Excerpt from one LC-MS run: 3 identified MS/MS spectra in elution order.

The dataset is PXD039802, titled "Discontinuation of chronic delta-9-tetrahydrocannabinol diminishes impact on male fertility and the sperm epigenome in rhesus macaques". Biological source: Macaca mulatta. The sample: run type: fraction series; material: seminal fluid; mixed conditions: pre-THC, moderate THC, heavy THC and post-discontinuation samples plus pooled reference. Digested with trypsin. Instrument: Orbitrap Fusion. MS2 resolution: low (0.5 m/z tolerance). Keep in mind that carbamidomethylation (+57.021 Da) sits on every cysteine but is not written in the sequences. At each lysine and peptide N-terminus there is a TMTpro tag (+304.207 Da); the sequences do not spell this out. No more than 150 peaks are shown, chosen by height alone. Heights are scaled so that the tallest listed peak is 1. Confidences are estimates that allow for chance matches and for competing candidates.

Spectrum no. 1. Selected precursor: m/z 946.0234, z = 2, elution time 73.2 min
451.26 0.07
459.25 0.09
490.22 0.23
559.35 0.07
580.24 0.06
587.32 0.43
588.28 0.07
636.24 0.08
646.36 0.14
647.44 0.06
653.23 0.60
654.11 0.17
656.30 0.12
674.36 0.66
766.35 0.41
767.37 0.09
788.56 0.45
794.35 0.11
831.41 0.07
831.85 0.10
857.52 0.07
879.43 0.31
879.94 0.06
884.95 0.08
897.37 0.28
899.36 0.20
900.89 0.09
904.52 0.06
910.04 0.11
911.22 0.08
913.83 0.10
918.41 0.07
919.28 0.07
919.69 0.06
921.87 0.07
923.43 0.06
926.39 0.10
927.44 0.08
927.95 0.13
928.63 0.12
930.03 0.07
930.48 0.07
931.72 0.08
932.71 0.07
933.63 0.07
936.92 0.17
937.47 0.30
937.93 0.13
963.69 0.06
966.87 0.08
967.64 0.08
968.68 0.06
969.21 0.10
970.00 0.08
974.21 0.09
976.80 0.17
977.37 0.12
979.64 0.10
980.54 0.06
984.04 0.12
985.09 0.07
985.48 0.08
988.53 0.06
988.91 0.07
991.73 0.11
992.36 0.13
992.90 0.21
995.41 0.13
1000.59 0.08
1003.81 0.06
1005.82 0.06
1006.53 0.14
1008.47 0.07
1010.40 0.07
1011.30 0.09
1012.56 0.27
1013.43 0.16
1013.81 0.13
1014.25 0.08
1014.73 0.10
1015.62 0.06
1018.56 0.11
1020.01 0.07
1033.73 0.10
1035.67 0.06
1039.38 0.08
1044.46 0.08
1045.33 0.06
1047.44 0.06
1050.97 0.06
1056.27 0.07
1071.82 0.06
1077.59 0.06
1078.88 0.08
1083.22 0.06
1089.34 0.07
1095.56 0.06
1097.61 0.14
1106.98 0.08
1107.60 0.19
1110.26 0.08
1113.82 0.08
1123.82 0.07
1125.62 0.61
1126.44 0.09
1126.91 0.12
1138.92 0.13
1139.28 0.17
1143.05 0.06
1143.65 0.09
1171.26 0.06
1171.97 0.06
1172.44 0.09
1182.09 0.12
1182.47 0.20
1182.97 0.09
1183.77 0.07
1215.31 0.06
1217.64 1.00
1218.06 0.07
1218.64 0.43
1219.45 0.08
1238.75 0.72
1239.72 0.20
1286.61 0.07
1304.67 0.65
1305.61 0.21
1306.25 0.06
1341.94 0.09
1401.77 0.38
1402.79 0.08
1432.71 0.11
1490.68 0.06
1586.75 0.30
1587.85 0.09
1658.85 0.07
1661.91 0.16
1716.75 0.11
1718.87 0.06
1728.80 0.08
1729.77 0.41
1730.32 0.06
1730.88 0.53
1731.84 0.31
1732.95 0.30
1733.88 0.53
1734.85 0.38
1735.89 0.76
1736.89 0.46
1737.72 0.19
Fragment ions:
* 490.22 = y5
* 653.23 = y6 +Y
* 766.35 = y7 +I
* 879.43 = y8 +L
* 1217.64 = y11 +PQL
* 1304.67 = y12 +S
* 1432.71 = y13 +Q
* 459.25 = b2 +PG
* 587.32 = b3 +Q
* 674.36 = b4 +S
* 899.36 = b6 +PQ
* 1012.56 = b7 +L
* 1125.62 = b8 +L
* 1238.75 = b9 +I
* 1401.77 = b10 +Y
* 636.24 = y6-17
* 1286.61 = y12-18
* 656.30 = b4-18
* 1107.60 = b8-18
* 559.35 = a3
* 646.36 = a4
* 1097.61 = a8
* 937.47 = precursor-18^2+
* 588.28 = b3 isotope
* 654.11 = y6 isotope
* 767.37 = y7 isotope
* 1013.43 = b7 isotope
* 1126.44 = b8 isotope
* 1239.72 = b9 isotope
* 1305.61 = y12 isotope
* 1402.79 = b10 isotope
Candidates, best first: {"PGQSPQLLIYGGSNR": 0.99}

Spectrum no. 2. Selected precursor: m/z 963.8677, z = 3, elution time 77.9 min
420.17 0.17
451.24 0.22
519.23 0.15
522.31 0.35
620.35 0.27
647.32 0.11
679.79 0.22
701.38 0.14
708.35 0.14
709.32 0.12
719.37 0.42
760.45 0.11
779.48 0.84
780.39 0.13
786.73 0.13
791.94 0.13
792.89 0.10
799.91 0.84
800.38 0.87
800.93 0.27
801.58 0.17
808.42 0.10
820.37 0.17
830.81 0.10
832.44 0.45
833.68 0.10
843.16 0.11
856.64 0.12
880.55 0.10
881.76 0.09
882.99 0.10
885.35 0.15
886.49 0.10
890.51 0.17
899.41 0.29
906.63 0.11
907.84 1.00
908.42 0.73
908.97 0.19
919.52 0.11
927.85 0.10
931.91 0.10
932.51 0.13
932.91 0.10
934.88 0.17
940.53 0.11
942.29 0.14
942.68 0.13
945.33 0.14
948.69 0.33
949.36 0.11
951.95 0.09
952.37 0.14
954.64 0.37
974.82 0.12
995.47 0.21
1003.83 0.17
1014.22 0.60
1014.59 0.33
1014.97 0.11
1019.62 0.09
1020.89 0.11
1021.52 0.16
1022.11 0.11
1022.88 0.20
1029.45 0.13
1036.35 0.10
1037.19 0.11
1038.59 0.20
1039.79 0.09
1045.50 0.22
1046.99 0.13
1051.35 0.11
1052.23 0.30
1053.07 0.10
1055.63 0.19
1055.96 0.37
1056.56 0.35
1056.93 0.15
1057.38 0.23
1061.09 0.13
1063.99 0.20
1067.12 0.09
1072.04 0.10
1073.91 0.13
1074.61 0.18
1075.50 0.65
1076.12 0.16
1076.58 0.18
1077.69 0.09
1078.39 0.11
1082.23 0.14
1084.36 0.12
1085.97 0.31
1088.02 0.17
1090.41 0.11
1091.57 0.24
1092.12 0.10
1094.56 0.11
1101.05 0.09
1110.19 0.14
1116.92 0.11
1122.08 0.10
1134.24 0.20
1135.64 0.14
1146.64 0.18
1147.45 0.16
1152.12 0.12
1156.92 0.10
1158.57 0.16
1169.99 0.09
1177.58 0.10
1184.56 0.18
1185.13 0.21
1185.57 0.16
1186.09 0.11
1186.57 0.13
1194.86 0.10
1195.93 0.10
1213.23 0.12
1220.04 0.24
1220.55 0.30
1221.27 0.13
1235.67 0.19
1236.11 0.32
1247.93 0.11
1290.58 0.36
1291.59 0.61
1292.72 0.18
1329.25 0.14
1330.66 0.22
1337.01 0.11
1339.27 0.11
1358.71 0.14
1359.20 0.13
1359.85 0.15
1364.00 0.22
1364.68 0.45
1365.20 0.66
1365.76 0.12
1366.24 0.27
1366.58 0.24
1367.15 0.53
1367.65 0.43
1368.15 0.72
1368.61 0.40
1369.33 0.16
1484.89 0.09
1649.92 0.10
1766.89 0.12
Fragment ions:
* 451.24 = y1 +K
* 522.31 = y2 +A
* 708.35 = y3 +W
* 779.48 = y4 +A
* 995.47 = y6 +TD
* 800.38 = y9^2+ +GKN[Deamidated]
* 908.42 = y11^2+ +TD
* 1029.45 = y13^2+ +QN
* 1085.97 = y14^2+ +L
* 1135.64 = y15^2+ +V
* 1236.11 = y17^2+ +VT
* 420.17 = b1 +D
* 519.23 = b2 +V
* 620.35 = b3 +T
* 719.37 = b4 +V
* 832.44 = b5 +L
* 1074.61 = b7 +QN
* 1290.58 = b9 +TD
* 890.51 = b11^2+ +GK
* 1055.96 = b14^2+ +N[Deamidated]TD
* 1091.57 = b15^2+ +A
* 1184.56 = b16^2+ +W
* 1220.55 = b17^2+ +A
* 701.38 = b4-18
* 1158.57 = b8-17
* 780.39 = y4 isotope
Candidates, best first: {"DVTVLQNTDGKN[Deamidated]TDAWAK": 0.85, "DVTVLQN[Deamidated]TDGKNTDAWAK": 0.10}

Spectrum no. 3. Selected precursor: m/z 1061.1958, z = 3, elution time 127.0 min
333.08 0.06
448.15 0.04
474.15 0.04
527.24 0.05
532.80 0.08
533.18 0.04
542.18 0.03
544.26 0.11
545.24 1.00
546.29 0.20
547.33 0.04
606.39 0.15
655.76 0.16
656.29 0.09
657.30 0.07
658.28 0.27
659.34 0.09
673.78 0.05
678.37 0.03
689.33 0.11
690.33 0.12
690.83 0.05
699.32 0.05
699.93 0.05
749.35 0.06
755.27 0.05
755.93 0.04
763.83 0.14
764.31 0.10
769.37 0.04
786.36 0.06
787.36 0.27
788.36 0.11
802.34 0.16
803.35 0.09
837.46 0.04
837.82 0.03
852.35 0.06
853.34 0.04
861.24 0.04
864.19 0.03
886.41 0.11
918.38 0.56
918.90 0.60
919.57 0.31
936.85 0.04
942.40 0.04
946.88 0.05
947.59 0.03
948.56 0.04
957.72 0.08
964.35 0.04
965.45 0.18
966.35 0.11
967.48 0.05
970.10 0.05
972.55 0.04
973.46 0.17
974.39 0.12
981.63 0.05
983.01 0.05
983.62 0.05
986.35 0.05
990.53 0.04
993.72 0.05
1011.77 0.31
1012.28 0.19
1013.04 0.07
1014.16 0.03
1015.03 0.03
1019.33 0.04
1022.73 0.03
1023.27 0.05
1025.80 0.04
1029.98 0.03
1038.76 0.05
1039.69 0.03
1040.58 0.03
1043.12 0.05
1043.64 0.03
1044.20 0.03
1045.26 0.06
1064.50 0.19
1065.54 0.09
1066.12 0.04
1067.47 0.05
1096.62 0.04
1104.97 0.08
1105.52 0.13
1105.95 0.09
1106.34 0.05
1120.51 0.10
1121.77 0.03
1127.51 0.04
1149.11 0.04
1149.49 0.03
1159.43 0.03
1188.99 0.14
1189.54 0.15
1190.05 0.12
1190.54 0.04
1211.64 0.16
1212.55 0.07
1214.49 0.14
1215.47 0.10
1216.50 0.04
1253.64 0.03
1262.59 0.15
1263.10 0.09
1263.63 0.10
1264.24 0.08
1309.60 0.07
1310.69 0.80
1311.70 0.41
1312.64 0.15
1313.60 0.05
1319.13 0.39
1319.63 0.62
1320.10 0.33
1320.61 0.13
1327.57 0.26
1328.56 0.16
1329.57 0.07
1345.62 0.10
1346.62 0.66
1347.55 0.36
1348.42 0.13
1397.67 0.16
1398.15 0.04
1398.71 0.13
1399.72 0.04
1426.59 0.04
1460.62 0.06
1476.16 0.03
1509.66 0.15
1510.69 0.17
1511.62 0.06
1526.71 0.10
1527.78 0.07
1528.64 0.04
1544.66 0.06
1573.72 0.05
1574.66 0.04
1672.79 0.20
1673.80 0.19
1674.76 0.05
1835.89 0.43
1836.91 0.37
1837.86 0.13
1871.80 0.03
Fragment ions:
* 333.08 = y3 +TGR
* 448.15 = y4 +N[Deamidated]
* 545.24 = y5 +P
* 658.28 = y6 +L
* 787.36 = y7 +E
* 886.41 = y8 +V
* 973.46 = y9 +S
* 1120.51 = y10 +F
* 1346.62 = y12 +PE
* 673.78 = y12^2+
* 1509.66 = y13 +Y
* 1871.80 = y16 +SFQ
* 678.37 = b3 +EIM
* 749.35 = b4 +A
* 965.45 = b6 +SE
* 1064.50 = b7 +V
* 1211.64 = b8 +F
* 606.39 = b8^2+
* 1310.69 = b9 +V
* 1397.67 = b10 +S
* 1672.79 = b12 +FQ
* 1835.89 = b13 +Y
* 918.90 = b13^2+
* 1105.52 = b16^2+ +PEF
* 1262.59 = b19^2+ +SVE
* 1319.63 = b20^2+ +L
* 527.24 = y5-18
* 769.37 = y7-18
* 1526.71 = b11-18
* 546.29 = y5 isotope
* 659.34 = y6 isotope
* 788.36 = y7 isotope
* 966.35 = b6 isotope
* 974.39 = y9 isotope
* 1065.54 = b7 isotope
* 1212.55 = b8 isotope
* 1311.70 = b9 isotope
* 1347.55 = y12 isotope
* 1510.69 = y13 isotope
* 1527.78 = b11-18 isotope
* 1673.80 = b12 isotope
* 1836.91 = b13 isotope
Candidates, best first: {"EIMASEVFVSFQYPEFSVELPN[Deamidated]TGR": 0.95}